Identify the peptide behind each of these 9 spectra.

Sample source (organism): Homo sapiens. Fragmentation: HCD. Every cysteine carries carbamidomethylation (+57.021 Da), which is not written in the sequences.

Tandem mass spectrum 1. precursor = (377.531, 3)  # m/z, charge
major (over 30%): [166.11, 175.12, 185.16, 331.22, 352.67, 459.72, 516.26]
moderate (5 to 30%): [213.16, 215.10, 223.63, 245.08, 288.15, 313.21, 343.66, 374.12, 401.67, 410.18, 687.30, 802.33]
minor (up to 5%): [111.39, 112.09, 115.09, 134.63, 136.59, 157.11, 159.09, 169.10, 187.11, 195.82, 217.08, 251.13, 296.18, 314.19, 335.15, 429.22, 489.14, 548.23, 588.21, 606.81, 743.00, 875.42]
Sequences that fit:
1. VLVDEEDRR - 0.99
Peak identities:
- imm(R-NH3), 112.09
- y1-H2O, 157.11
- y2++, 166.11
- y1, 175.12
- a2, 185.16
- internal-VD-CO, 187.11
- b2, 213.16
- internal-VD, 215.10
- internal-DE-CO, 217.08
- y3++, 223.63
- internal-DE, 245.08
- y4++, 288.15
- y2-H2O, 313.21
- y2-NH3, 314.19
- y2, 331.22
- y5-H2O++, 343.66
- y5++, 352.67
- internal-DEE, 374.12
- y6-NH3++, 401.67
- y6++, 410.18
- y3-NH3, 429.22
- y7++, 459.72
- internal-DEED, 489.14
- y8++, 516.26
- y5-NH3, 687.30
- y6-NH3, 802.33

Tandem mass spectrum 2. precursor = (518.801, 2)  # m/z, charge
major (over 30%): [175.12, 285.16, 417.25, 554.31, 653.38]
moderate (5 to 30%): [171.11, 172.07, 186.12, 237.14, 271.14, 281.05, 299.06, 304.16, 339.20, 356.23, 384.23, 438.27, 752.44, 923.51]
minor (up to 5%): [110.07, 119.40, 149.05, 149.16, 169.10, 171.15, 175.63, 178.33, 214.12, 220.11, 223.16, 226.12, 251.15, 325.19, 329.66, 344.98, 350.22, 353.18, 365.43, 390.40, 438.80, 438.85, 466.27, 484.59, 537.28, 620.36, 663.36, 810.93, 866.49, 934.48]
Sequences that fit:
1. LGNVVHIER - 0.99
Peak identities:
- imm(H), 110.07
- b2, 171.11
- internal-GN, 172.07
- y1, 175.12
- internal-NV-CO, 186.12
- internal-NV, 214.12
- internal-HI-CO, 223.16
- internal-VH, 237.14
- internal-HI, 251.15
- internal-GNV, 271.14
- b3, 285.16
- y2, 304.16
- internal-VHI, 350.22
- a4, 356.23
- b4, 384.23
- y3, 417.25
- b5-NH3, 466.27
- y4-NH3, 537.28
- y4, 554.31
- b6, 620.36
- y5, 653.38
- y6, 752.44
- y7, 866.49
- y8, 923.51

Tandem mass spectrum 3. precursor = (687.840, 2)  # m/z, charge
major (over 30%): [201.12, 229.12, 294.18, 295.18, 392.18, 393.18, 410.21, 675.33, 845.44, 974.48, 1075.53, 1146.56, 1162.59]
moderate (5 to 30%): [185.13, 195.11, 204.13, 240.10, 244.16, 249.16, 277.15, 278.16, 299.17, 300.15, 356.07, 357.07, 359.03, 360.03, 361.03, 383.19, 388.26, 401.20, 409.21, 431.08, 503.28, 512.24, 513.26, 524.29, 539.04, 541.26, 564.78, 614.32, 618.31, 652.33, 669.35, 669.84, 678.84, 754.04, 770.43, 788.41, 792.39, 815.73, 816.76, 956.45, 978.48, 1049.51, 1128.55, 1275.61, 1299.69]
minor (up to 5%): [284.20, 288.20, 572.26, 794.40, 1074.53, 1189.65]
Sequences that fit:
1. VEATEGLGDDALGK - 0.99
Peak identities:
- internal-AL, 185.13
- a2, 201.12
- y2, 204.13
- b2, 229.12
- b3, 300.15
- b4-H2O, 383.19
- y4, 388.26
- b4, 401.20
- y5, 503.28
- y12-H2O++, 564.78
- y6, 618.31
- y7, 675.33
- precursor-H2O++, 678.84
- y8, 788.41
- y9, 845.44
- y10, 974.48
- y11, 1075.53
- y12-H2O, 1128.55
- y12, 1146.56
- y13, 1275.61

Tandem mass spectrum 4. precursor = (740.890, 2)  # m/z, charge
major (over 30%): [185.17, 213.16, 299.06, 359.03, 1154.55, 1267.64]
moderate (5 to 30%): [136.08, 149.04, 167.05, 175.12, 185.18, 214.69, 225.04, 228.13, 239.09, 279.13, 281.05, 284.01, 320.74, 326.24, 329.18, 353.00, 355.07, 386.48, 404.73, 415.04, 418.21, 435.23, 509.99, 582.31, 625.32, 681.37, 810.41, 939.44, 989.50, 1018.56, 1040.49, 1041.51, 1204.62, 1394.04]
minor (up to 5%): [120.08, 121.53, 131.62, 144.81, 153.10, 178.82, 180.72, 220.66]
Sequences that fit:
1. LVINTEEVFRPY picked at isotope +1 - 0.90
Peak identities:
- imm(F), 120.08
- imm(Y), 136.08
- a2, 185.17
- b2, 213.16
- internal-IN, 228.13
- y2, 279.13
- b3, 326.24
- internal-INT, 329.18
- y3-NH3, 418.21
- y3, 435.23
- y4, 582.31
- y10-H2O++, 625.32
- y5, 681.37
- y6, 810.41
- y7, 939.44
- y8, 1040.49
- y9, 1154.55
- y10, 1267.64

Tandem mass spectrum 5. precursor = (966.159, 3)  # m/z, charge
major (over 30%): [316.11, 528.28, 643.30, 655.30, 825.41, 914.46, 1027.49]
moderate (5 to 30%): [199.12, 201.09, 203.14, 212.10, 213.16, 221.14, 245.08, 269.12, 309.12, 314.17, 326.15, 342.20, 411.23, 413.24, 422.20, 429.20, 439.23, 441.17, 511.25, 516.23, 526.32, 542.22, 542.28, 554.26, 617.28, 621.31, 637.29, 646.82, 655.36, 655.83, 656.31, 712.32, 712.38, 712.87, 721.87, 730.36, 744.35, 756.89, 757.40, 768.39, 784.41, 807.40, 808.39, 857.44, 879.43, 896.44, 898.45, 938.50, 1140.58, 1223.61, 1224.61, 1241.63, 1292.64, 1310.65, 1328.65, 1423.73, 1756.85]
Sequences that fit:
1. LVEALEENELTSLAEDLLGLTDPNGGLA - 0.99
Peak identities:
- internal-EA, 201.09
- y2, 203.14
- internal-PN, 212.10
- b2, 213.16
- internal-ED, 245.08
- internal-PNG, 269.12
- internal-EAL, 314.17
- internal-AED, 316.11
- internal-PNGG, 326.15
- b3, 342.20
- b4, 413.24
- internal-LAED, 429.20
- internal-PNGGL, 439.23
- y6-NH3, 511.25
- b5, 526.32
- y6, 528.28
- y7, 643.30
- b6, 655.36
- y8, 744.35
- b7, 784.41
- y9, 857.44
- y10-H2O, 896.44
- b8, 898.45
- y10, 914.46
- b9, 1027.49
- b10, 1140.58
- b11-H2O, 1223.61
- b11-H2O isotope, 1224.61
- b11, 1241.63
- b12-H2O, 1310.65
- b12, 1328.65
- b13-H2O, 1423.73
- b16, 1756.85

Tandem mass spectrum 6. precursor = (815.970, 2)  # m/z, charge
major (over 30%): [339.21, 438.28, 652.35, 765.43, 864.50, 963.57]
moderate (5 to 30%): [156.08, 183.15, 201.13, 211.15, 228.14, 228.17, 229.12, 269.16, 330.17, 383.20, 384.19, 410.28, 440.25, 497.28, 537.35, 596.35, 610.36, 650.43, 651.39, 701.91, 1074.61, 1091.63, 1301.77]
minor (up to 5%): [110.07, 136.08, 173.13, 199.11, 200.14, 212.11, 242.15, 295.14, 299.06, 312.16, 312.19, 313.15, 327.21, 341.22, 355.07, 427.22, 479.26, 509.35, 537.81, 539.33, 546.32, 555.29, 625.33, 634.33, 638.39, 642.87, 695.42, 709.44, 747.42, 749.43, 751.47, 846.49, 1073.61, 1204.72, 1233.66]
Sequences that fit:
1. DITPLQVVLPNTALH - 0.99
Peak identities:
- imm(H), 110.07
- y1, 156.08
- internal-PL-CO, 183.15
- internal-TP, 199.11
- internal-QV-CO, 200.14
- a2, 201.13
- internal-PL, 211.15
- internal-PN, 212.11
- internal-QV, 228.14
- b2, 229.12
- internal-LQ, 242.15
- y2, 269.16
- internal-PNT-H2O, 295.14
- b3-H2O, 312.16
- internal-ITP, 312.19
- internal-PNT, 313.15
- internal-QVV, 327.21
- b3, 330.17
- internal-PLQ, 339.21
- internal-LQV, 341.22
- internal-PNTA, 384.19
- b4, 427.22
- internal-PLQV, 438.28
- internal-PNTAL, 497.28
- internal-PLQVV, 537.35
- y10++, 546.32
- y5, 555.29
- y12-NH3++, 642.87
- y12++, 651.39
- y6, 652.35
- y13++, 701.91
- y7-H2O, 747.42
- b7-H2O, 749.43
- y7, 765.43
- y8-H2O, 846.49
- y8, 864.50
- y9, 963.57
- y10-H2O, 1073.61
- y10-NH3, 1074.61
- y10, 1091.63
- y11, 1204.72
- y12, 1301.77

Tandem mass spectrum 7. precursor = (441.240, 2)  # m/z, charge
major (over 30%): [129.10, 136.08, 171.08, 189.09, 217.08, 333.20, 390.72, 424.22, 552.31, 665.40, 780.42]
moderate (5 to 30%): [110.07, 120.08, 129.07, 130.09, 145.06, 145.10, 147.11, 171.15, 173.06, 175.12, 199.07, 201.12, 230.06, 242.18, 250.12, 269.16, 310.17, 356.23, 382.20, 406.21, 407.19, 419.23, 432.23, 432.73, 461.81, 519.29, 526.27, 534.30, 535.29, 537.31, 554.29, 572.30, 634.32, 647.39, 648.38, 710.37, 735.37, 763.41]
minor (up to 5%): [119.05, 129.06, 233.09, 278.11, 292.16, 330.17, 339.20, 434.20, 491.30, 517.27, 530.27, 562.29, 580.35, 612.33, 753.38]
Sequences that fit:
1. TDLKNYK - 0.99
Peak identities:
- y1-H2O, 129.10
- y1-NH3, 130.09
- imm(Y), 136.08
- y1, 147.11
- a2, 189.09
- b2-H2O, 199.07
- b2, 217.08
- internal-LK, 242.18
- internal-NY-CO, 250.12
- internal-NY, 278.11
- y2-H2O, 292.16
- y2, 310.17
- b3, 330.17
- y5++, 333.20
- internal-LKN, 356.23
- y6-NH3++, 382.20
- y6++, 390.72
- y3-H2O, 406.21
- y3-NH3, 407.19
- y3, 424.22
- precursor-H2O++, 432.23
- precursor-NH3++, 432.73
- internal-LKNY, 519.29
- y4-H2O, 534.30
- y4, 552.31
- b5-H2O, 554.29
- b5, 572.30
- y5, 665.40
- b6, 735.37
- y6, 780.42

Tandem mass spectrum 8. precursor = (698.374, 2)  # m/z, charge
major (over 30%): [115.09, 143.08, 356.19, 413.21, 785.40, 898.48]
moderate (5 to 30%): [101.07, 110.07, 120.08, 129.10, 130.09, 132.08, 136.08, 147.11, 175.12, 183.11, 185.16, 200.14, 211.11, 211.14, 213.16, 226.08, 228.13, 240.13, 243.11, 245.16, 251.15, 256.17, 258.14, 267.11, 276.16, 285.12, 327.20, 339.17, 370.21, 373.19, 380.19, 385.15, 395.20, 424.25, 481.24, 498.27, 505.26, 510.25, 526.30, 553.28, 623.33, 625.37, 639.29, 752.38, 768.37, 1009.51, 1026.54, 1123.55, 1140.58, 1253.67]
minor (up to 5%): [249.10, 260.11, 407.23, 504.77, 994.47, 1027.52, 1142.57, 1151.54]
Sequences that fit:
1. [+43.0058]-VLNQLCVLHEK - 0.99
Peak identities:
- imm(Q), 101.07
- imm(H), 110.07
- a1, 115.09
- y1-H2O, 129.10
- y1-NH3, 130.09
- b1, 143.08
- y1, 147.11
- internal-VL-CO, 185.16
- internal-LN-CO, 200.14
- internal-VL, 213.16
- internal-LN, 228.13
- internal-NQ, 243.11
- internal-HE-H2O, 249.10
- internal-LH, 251.15
- b2, 256.17
- y2-H2O, 258.14
- internal-CV, 260.11
- internal-HE, 267.11
- y2, 276.16
- internal-LNQ, 356.19
- b3, 370.21
- internal-LCV, 373.19
- internal-LHE, 380.19
- y3-H2O, 395.20
- y3, 413.21
- b4-NH3, 481.24
- b4, 498.27
- y8-H2O++, 504.77
- y8-NH3++, 505.26
- internal-CVLH, 510.25
- y4, 526.30
- y5, 625.37
- y6-NH3, 768.37
- y6, 785.40
- y7, 898.48
- y8-NH3, 1009.51
- y8, 1026.54
- y9-NH3, 1123.55
- y9, 1140.58
- y10, 1253.67

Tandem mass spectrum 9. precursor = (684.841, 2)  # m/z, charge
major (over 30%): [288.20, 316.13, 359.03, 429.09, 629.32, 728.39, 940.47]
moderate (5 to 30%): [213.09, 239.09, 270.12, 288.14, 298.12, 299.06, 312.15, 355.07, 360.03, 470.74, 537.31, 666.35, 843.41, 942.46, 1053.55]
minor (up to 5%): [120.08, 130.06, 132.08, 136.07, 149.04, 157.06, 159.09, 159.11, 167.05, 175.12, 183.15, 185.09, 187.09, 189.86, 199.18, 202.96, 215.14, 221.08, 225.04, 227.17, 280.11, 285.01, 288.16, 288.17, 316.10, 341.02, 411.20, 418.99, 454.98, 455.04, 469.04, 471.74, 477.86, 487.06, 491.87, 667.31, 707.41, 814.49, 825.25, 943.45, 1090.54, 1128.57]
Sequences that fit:
1. EWLPDVPEDIR - 0.99
Peak identities:
- imm(W), 159.09
- y1, 175.12
- internal-PD-CO, 185.09
- internal-PD, 213.09
- a2, 288.14
- y2, 288.20
- b2-H2O, 298.12
- internal-PDV, 312.15
- b2, 316.13
- b3-H2O, 411.20
- y8++, 470.74
- y5, 629.32
- y6, 728.39
- y7, 843.41
- y8, 940.47
- y9, 1053.55